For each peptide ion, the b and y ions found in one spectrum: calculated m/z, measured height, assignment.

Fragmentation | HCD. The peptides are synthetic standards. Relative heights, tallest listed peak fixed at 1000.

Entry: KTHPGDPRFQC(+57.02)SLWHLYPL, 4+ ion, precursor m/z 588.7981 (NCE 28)
  [132.10, 40] = y1
  [229.15, 1000] = y2
  [318.66, 60] = b6++
  [367.21, 100] = b3
  [392.22, 60] = y3
  [442.21, 10] = b11+++
  [616.63, 360] = b15+++
  [636.31, 580] = b6
  [654.32, 390] = b16+++
  [662.66, 30] = y16+++
  [706.33, 30] = b12++
  [708.68, 350] = b17+++
  [762.87, 30] = b13++
  [828.44, 20] = y6
  [855.91, 80] = b14++
  [858.94, 30] = y13++
  [916.45, 20] = y14++
  [924.44, 40] = b15++
  [980.98, 10] = b16++

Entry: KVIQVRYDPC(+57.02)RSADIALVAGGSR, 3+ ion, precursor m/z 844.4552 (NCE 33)
  [175.12, 60] = y1
  [376.19, 12] = y4
  [447.23, 24] = y5
  [546.30, 12] = y6
  [659.38, 24] = y7
  [708.38, 12] = b11++
  [730.42, 36] = y8
  [765.40, 1000] = y15++
  [843.50, 145] = y9
  [844.93, 157] = b14++
  [936.99, 12] = b16++
  [958.53, 24] = y10
  [993.53, 24] = b17++
  [1002.57, 458] = b8
  [1029.57, 12] = y11
  [1116.60, 36] = y12

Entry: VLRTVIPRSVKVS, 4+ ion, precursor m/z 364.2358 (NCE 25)
  [106.05, 50] = y1
  [205.12, 40] = y2
  [386.74, 170] = y7++
  [414.59, 130] = y11+++
  [417.27, 140] = b11+++
  [443.28, 40] = y8++
  [452.29, 1000] = y12+++
  [470.31, 50] = b4
  [511.83, 20] = b9++
  [569.38, 100] = b5
  [625.41, 80] = b11++

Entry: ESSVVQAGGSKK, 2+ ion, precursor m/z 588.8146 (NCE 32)
  [147.11, 230] = y1
  [217.08, 100] = b2
  [275.21, 40] = y2
  [304.11, 140] = b3
  [387.73, 100] = y8++
  [403.18, 90] = b4
  [476.28, 270] = y5
  [480.78, 180] = y10++
  [524.29, 140] = y11++
  [547.32, 480] = y6
  [675.38, 610] = y7
  [774.45, 1000] = y8
  [873.52, 160] = y9
  [960.55, 260] = y10

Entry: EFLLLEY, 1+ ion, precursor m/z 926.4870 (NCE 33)
  [182.08, 20] = y1
  [277.12, 760] = b2
  [311.12, 40] = y2
  [390.20, 1000] = b3
  [424.21, 30] = y3
  [503.29, 280] = b4
  [616.37, 40] = b5
  [745.41, 10] = b6